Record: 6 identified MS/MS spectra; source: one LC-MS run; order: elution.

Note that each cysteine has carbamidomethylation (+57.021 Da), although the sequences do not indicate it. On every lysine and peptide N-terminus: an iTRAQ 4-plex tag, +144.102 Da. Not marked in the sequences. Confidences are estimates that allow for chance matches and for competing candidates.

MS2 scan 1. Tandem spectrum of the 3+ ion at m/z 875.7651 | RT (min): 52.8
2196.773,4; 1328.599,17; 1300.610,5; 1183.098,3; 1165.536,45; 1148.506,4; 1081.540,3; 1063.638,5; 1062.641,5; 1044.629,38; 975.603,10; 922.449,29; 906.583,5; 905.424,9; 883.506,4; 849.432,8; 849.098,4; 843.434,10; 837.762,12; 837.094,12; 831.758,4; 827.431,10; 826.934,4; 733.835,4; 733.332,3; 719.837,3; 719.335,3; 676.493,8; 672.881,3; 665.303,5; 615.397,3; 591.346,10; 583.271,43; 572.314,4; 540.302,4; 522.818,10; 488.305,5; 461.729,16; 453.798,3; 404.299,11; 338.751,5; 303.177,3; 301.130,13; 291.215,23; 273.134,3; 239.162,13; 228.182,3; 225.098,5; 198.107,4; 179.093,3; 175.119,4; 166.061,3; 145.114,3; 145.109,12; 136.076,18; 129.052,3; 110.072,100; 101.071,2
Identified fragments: y_1 +K (291.215), y_2 +L (404.299), y_3 +K (676.493), y_3++ (338.751), y_5 +TE (906.583), y_5++ (453.798), b_6 (922.449), b_6++ (461.729), b_8 +QD (1165.536), b_8++ (583.271), b_9 +Y (1328.599), b_10++ +H (733.332), y_6-H3PO4 (975.603), y_6-H3PO4++ (488.305), y_7-H3PO4 (1062.641), b_3-NH3 (540.302), b_6-NH3 (905.424), b_8-NH3 (1148.506), a_9 (1300.610), int. HS (225.098), int. YH-CO (273.134), int. YH (301.130), immonium Q (101.071), immonium H (110.072), immonium Y (136.076), tag ion (145.109), b_10++ isotope (733.835), y_7-H3PO4 isotope (1063.638)
Best match: RQQYSDQDYHSS(ph)TEKLK, probability 90%; RQQYSDQDYHS(ph)STEKLK, probability 5%
Calculated monoisotopic mass: 2624.2597 Da; Precursor mass error: +5.2 ppm; Explained intensity: 68%

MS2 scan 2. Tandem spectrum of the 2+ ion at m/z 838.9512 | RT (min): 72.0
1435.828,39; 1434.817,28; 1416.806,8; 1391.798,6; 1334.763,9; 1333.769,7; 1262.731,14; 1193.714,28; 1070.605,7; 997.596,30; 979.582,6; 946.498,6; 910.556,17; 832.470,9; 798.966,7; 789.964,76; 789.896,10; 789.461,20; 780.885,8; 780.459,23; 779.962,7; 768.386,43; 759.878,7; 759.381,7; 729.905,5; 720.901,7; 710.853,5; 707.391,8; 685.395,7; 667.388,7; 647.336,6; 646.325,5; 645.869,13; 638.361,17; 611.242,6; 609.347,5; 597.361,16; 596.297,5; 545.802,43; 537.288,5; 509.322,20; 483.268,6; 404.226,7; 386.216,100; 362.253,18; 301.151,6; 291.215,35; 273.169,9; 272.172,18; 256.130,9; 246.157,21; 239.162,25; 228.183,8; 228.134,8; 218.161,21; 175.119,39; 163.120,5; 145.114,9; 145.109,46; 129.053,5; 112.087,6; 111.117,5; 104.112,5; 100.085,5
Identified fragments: y_1 +K (291.215), y_2 +A (362.253), y_3 +F (509.322), y_4 +E (638.361), y_5 +K (910.556), y_6 +S (997.596), y_8 +PV (1193.714), y_8++ (597.361), b_1 +T (246.157), y_6-H2O (979.582), y_9-H3PO4 (1262.731), y_10-H3PO4 (1333.769), y_10-H3PO4++ (667.388), b_3-H3PO4 (386.216), b_4-H3PO4 (483.268), b_8-H3PO4 (1070.605), b_9-H3PO4++ (609.347), a_1 (218.161), precursor-H3PO4++ (789.964), int. PVSKEF (832.470), tag ion (145.109), y_10-H3PO4 isotope (1334.763)
Best match: TAS(ph)PVSKEFAK, probability 99%
Calculated monoisotopic mass: 1675.8912 Da; Precursor mass error: -2.0 ppm; Explained intensity: 51%

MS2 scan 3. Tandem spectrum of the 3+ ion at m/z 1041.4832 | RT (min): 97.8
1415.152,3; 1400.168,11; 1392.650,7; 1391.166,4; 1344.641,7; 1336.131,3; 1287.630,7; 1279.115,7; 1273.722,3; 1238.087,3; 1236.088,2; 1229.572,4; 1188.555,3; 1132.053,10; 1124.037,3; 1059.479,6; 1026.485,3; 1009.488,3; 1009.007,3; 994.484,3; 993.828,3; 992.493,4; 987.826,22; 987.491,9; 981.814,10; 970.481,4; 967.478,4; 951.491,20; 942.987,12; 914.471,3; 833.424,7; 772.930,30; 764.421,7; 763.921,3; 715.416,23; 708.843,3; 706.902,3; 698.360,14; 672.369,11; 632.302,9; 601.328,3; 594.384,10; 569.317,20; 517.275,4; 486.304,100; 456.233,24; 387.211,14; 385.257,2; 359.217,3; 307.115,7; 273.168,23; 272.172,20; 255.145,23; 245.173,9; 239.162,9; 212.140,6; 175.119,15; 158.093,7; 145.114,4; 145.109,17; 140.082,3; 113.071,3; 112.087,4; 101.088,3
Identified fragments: y_1 +R (175.119), y_2 +P (272.172), y_3 +L (385.257), y_4 +T (486.304), y_5 +D (601.328), y_6 +A (672.369), y_10 (1273.722), y_11++ +R (715.416), y_12++ +D (772.930), y_15++ +QND (951.491), y_16++ +D (1009.007), b_1 +Q (273.168), b_2 +N (387.211), y_1-NH3 (158.093), y_2-NH3 (255.145), y_11-NH3++ (706.902), y_12-H2O++ (763.921), y_12-NH3++ (764.421), y_15-NH3++ (942.987), b_3-H3PO4 (456.233), b_4-H3PO4 (569.317), b_5-H3PO4 (698.360), a_1 (245.173), a_2 (359.217), immonium R-NH3 (112.087), tag ion (145.109)
Best match: QNS(ph)LEYM(ox)DQNDDRLKSEADTLPR, probability 99%
Calculated monoisotopic mass: 3121.4267 Da; Precursor mass error: +0.3 ppm; Explained intensity: 66%

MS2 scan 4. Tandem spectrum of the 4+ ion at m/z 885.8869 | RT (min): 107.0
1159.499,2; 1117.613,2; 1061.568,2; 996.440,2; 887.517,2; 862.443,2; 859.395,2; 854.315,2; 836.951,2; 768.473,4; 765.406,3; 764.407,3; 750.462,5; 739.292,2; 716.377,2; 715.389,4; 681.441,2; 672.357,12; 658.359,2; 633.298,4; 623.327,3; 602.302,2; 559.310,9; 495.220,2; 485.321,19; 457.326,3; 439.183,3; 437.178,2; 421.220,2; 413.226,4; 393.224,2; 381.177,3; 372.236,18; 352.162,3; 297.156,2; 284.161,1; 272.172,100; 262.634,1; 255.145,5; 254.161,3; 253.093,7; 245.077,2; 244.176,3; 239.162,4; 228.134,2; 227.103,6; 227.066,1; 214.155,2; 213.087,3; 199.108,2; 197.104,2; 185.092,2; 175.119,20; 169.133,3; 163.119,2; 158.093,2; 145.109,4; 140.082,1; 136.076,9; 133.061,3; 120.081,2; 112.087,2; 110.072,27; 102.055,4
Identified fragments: y_1 +R (175.119), y_2 +P (272.172), y_4++ +HD (262.634), y_5 +V (623.327), y_8 +DEE (996.440), y_9 +Y (1159.499), b_1 +V (244.176), b_2 +Q (372.236), b_3 +I (485.321), b_5 +PV (681.441), b_6 +S (768.473), b_9 +HPD (1117.613), b_9++ (559.310), b_11++ +PE (672.357), y_1-NH3 (158.093), y_2-H2O (254.161), y_2-NH3 (255.145), b_6-H2O (750.462), b_7-H2O (887.517), b_15-H3PO4++ (862.443), a_3 (457.326), int. PD-CO (185.092), int. PE-CO (199.108), int. PD (213.087), int. ED-H2O (227.066), int. PE (227.103), int. ED (245.077), int. HD (253.093), int. PVS (284.161), int. VHD (352.162), int. PVSH (421.220), int. SHPD (437.178), int. PDPE (439.183), int. EEVH (495.220), int. PVSHPD (633.298), immonium E (102.055), immonium H (110.072), immonium R-NH3 (112.087), immonium Y (136.076), tag ion (145.109)
Best match: VQIPVSHPDPEPVS(ph)DNEDDSYDEEVHDPR, probability 85%; VQIPVSHPDPEPVSDNEDDS(ph)YDEEVHDPR, probability 10%
Calculated monoisotopic mass: 3539.5124 Da; Precursor mass error: +1.7 ppm; Explained intensity: 85%

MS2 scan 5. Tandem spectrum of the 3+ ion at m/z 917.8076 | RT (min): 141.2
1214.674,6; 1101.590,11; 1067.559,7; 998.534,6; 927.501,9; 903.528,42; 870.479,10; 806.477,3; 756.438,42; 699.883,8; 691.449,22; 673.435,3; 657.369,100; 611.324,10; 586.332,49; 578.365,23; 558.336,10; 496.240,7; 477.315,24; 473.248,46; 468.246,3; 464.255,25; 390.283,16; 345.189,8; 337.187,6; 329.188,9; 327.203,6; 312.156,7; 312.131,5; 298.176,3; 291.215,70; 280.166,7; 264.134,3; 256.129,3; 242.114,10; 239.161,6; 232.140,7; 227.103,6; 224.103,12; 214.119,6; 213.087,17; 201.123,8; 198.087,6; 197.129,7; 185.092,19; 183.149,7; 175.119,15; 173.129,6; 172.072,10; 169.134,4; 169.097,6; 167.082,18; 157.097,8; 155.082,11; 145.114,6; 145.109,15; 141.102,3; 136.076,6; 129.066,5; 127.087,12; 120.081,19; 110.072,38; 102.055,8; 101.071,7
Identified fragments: y_1 +K (291.215), y_2 +V (390.283), y_3 +S (477.315), y_3++ (239.161), y_4 +T (578.365), y_5 +L (691.449), y_6 +D (806.477), y_7 +P (903.528), b_2 +AE (345.189), b_3 +Q (473.248), b_4 +L (586.332), b_5 +A (657.369), b_6 +V (756.438), b_7 +N (870.479), b_8 +G (927.501), b_9 +A (998.534), y_5-H2O (673.435), y_9-H3PO4 (1101.590), y_10-H3PO4 (1214.674), y_12-H3PO4++ (699.883), b_10-H2O (1067.559), a_4 (558.336), int. GP-CO (127.087), int. GA (129.066), int. GP (155.082), int. PS-CO (157.097), int. PS-H2O (167.082), int. NG (172.072), int. SL-CO (173.129), int. PS (185.092), int. SL (201.123), int. PD (213.087), int. VN (214.119), int. GPS-H2O (224.103), int. EP (227.103), int. GPS (242.114), int. PSI-H2O (280.166), int. PSI (298.176), immonium Q (101.071), immonium E (102.055), tag ion (145.109)
Best match: AEQLAVNGASLGPSIS(ph)EPDLTSVK, probability 90%; AEQLAVNGASLGPS(ph)ISEPDLTSVK, probability 5%
Calculated monoisotopic mass: 2750.3983 Da; Precursor mass error: +1.0 ppm; Explained intensity: 77%

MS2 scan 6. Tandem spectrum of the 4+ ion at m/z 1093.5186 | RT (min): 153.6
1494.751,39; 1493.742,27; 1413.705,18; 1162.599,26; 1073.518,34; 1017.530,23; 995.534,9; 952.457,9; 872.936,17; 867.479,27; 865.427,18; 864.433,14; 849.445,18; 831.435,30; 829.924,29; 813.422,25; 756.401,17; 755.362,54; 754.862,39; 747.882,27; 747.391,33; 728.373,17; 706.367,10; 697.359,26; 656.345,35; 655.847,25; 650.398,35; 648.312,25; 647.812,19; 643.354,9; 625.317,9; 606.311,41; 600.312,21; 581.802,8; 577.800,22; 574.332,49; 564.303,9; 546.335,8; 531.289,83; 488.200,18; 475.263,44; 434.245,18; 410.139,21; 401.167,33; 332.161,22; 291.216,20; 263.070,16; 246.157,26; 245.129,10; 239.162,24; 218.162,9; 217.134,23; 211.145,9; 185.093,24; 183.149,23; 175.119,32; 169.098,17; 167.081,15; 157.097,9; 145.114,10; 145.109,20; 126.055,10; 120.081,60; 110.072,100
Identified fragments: y_1 +R (175.119), y_5 (531.289), b_1 +T (246.157), b_3 +TQ (475.263), b_4 +V (574.332), b_7 +STS (849.445), b_9 +PA (1017.530), b_10++ +H (577.800), b_11++ +G (606.311), b_12++ +V (655.847), b_13++ +T (706.367), b_16++ +VM(ox)S (872.936), y_6-H3PO4 (600.312), y_7-H3PO4 (728.373), y_8-H3PO4 (865.427), y_9-H3PO4 (952.457), y_11-H3PO4 (1162.599), y_11-H3PO4++ (581.802), y_12-H3PO4++ (625.317), b_5-H2O (643.354), b_7-H2O (831.435), b_13-H2O++ (697.359), b_14-NH3++ (747.391), a_1 (218.162), a_4 (546.335), int. GV (157.097), int. SP-H2O (167.081), int. PA (169.098), int. IP-CO (183.149), int. SP (185.093), int. IP (211.145), int. PF-CO (217.134), int. PF (245.129), int. DM(ox) (263.070), int. PFS (332.161), int. PSTD (401.167), int. FDM(ox) (410.139), immonium H (110.072), immonium F (120.081), tag ion (145.109), b_12++ isotope (656.345)
Best match: TTQVSTSPAHGVTVM(ox)SPSTDIFDM(ox)IPFSPISHQS(ph)PTSAR, probability 90%
Calculated monoisotopic mass: 4370.0358 Da; Precursor mass error: +2.2 ppm; Explained intensity: 66%

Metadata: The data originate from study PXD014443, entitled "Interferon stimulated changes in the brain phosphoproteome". The sample was taken from Mus musculus. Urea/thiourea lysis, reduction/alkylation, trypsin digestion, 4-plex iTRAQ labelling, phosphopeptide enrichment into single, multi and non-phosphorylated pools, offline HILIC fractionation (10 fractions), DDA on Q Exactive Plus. Conditions of this sample: material: primary astrocytes; extract: singly phosphorylated peptides; fraction: 2. Proteolysis was carried out with trypsin.